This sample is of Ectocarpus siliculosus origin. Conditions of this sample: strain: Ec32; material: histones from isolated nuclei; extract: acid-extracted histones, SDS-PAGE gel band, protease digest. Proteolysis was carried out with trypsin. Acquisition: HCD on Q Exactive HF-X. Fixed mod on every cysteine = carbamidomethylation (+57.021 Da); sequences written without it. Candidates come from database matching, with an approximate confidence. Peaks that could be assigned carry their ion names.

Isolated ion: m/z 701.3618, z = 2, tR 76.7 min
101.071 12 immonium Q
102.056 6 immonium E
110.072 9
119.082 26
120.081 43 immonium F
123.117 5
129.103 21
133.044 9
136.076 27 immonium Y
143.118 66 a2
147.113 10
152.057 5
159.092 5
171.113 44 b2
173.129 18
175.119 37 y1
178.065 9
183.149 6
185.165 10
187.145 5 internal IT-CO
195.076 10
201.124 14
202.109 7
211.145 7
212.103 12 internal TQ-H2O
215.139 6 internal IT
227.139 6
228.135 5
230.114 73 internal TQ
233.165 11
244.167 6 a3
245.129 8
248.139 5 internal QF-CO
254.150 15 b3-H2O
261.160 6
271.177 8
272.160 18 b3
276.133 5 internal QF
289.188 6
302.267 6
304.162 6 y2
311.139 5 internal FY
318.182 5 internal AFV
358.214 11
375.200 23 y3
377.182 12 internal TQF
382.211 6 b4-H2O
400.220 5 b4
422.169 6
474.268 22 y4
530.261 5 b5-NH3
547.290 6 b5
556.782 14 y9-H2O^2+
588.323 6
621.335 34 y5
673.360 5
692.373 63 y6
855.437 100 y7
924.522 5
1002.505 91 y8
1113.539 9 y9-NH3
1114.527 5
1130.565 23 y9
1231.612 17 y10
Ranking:
1. GITQFYAFVAER (near certain)
Mods: none; Monoisotopic mass: 1400.7089 Da; Mass error: +0.1 ppm; Matched intensity: 76%; Species: Ectocarpus siliculosus; Residues whose order the peaks leave open: G1-I2